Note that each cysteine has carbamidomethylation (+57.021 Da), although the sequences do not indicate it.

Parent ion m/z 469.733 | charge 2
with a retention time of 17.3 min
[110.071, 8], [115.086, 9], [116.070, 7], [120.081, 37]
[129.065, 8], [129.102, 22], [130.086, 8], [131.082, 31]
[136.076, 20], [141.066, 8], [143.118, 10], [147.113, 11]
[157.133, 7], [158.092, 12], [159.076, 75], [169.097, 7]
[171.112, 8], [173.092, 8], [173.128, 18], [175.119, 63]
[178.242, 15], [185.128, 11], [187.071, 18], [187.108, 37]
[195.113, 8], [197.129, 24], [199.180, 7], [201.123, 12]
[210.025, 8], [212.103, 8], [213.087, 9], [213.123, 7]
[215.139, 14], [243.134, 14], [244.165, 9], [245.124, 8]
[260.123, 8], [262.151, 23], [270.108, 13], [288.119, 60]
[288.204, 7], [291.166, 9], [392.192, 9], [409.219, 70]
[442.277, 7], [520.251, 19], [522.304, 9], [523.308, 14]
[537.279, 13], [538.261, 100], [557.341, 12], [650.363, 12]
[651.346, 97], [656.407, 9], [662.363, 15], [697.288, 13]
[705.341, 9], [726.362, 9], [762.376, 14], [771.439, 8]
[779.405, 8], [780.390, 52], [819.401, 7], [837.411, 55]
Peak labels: {"y1": 175.119, "y2": 262.151, "y3": 409.219, "y4": 538.261, "y5": 651.346, "y6": 780.390, "y7": 837.411, "b2": 159.076, "b3": 288.119, "y1-NH3": 158.092, "y2-NH3": 245.124, "y3-NH3": 392.192, "y4-H2O": 520.251, "y6-H2O": 762.376, "y7-H2O": 819.401, "b2-H2O": 141.066, "b3-H2O": 270.108, "a2": 131.082, "a3": 260.123, "int GE": 187.071, "int EI-CO": 215.139, "int EI": 243.134, "F immonium": 120.081}
Candidate: TGEIQ(+0.98)FSR, very high, 98%
PTMs: deamidation on Q5; Formula: C40H63N11O15; Theoretical neutral mass: 937.4505 Da; Matched intensity: 64%; From protein: Desmoglein-4 (DSG4, Q86SJ6); Protein positions: 443-450; Neutral mass: 937.451 Da; Stretches of unproven order: none

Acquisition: The sample was prepared from Homo sapiens. The study profiles site-specific N-glycosylation of EGFR in colorectal cancer cells with altered sialyltransferase ST6Gal1 levels. EGFR was immunoprecipitated from SW48 cells (wild type and ST6Gal1 overexpression) and Caco-2 cells (wild type and ST6Gal1 knockout), and the ~170 kDa band was analysed by glycoproteomics. Conditions of this sample: material: EGFR immunoprecipitate from colorectal cancer cells (in-gel digest); extract: EGFR immunoprecipitation, ~170 kDa gel band. Proteins were cut into peptides with trypsin. MS/MS on Orbitrap Fusion, fragmentation by HCD.